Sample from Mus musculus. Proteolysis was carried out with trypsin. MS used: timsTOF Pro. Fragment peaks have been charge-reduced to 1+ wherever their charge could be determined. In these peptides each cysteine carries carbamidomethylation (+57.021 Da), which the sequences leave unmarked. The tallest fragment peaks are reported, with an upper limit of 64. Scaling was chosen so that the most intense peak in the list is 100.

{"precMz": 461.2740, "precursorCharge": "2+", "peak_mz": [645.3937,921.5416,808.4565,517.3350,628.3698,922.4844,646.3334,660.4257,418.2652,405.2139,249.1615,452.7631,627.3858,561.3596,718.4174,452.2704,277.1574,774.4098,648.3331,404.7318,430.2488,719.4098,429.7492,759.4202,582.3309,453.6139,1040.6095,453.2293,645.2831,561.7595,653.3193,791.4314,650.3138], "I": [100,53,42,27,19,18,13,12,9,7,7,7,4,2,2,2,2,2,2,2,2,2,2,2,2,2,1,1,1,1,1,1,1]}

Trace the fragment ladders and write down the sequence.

Precursor at m/z 461.2740 and 2+, hence neutral mass 920.533 Da.

In the y series, reading runs from the C-terminus and begins at water plus a proton (19.018):
y ion 418.2652: +399.2474 = unidentified residues
y ion 517.3350: +99.0698 = V
y ion 645.3937: +128.0587 = Q
y ion 808.4565: +163.0628 = Y
Delta (MH+ - last y): 113.08 = L/I

Reading the b ions from the N-terminus, with a proton (1.007) as the start:
b2 277.1574: +276.1501 = a gap that could be L/I + Y
b3 405.2139: +128.0565 = Q
b ion 718.4174: +313.2035 = unidentified residues
Difference between MH+ less water and the last b ion: 185.11 = a gap that could be G + K

Given the precursor mass, the b ion at 718.4174 and the y ion at 418.2652 break bonds that are 214.13 apart: a gap that could be L/I + T

Sequence with mass gaps: LYQV<214.13><185.11>. Any L could be I.

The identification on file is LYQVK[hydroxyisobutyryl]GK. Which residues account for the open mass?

- K[hydroxyisobutyryl]: calculated 214.132, observed 214.13
- GK: calculated 185.116, observed 185.11
The whole peptide comes to 920.533 Da, against 920.533 measured.

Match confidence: fairly high, 85%
Annotation: 249.1615 is a2, 277.1574 is b2, 404.7318 is y6++, 405.2139 is b3, 418.2652 is y3, 452.2704 is p-H2O++, 452.7631 is p-NH3++, 517.3350 is y4, 628.3698 is y5-NH3, 645.3937 is y5, 718.4174 is b5, 791.4314 is y6-NH3, 808.4565 is y6, 921.5416 is p